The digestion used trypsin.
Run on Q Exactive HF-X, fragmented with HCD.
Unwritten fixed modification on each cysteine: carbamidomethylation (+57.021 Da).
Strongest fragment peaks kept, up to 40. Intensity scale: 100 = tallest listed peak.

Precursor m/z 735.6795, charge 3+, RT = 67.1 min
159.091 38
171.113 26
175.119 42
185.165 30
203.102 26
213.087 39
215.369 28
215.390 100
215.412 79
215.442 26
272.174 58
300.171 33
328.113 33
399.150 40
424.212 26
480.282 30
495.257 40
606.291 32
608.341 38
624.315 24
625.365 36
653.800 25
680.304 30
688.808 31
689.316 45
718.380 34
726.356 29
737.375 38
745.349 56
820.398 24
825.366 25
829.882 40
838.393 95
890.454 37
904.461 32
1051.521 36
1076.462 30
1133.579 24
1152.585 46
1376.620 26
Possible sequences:
1. ETDAIWLATQNHSDFVSDR - 90%
Chemical formula: C95H141N27O34
Error: +1.5 ppm
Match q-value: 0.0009
Neutral mass: 2204.017 Da
Fragment ions: 838.393 is y14^2; 745.349 is y13^2; 689.316 is y12^2 M+1; 175.119 is y1; 829.882 is y14-NH3^2; 399.150 is b4-H2O; 213.087 is b2-H2O; 159.091 is immonium W; 328.113 is b3-H2O; 606.291 is y5-NH3; 688.808 is y12^2; 1076.462 is y9; 680.304 is y12-NH3^2; 203.102 is a2; 1376.620 is y12; 825.366 is y7